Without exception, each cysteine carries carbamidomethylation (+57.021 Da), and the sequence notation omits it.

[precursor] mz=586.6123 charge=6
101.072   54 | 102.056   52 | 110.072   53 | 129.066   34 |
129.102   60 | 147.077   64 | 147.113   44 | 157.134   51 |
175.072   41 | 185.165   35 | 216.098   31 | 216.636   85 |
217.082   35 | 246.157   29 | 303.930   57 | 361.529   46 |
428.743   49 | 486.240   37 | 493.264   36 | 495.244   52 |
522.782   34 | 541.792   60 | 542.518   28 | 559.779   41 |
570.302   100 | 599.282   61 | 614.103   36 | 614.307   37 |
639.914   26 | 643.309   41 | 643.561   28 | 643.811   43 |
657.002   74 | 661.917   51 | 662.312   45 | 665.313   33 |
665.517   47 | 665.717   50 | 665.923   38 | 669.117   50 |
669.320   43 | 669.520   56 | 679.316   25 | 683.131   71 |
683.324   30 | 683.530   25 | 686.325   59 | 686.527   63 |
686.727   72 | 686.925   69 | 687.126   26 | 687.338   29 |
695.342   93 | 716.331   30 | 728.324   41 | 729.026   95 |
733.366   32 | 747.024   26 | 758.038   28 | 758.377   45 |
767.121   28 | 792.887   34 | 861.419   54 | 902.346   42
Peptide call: SSEEQKQQPPHSSSQQHSETQGPEFSRPPPR (fairly confident, 90%)
PTMs: none
Explained intensity: 23%
Bonds covered: 9 of 30
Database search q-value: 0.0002
From protein: Ubiquinone biosynthesis protein COQ9, mitochondrial (Coq9, Q8K1Z0)
Organism: Mus musculus
Annotation: 570.302 y(10)^2, 147.077 a(2), 541.792 y(9)^2, 101.072 imm Q, 861.419 y(15)^2, 110.072 imm H, 102.056 imm E, 428.743 y(7)^2, 361.529 y(9)^3, 175.072 b(2), 493.264 y(8)^2, 792.887 y(14)^2, 716.331 b(19)^3, 747.024 y(20)^3

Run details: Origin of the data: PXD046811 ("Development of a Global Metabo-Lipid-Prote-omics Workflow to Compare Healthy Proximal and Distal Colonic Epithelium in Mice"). This one is from Mus musculus. Recorded for this sample: genotype: wild type; health: healthy. Digestion: trypsin. Measured on Q Exactive HF-X (HCD).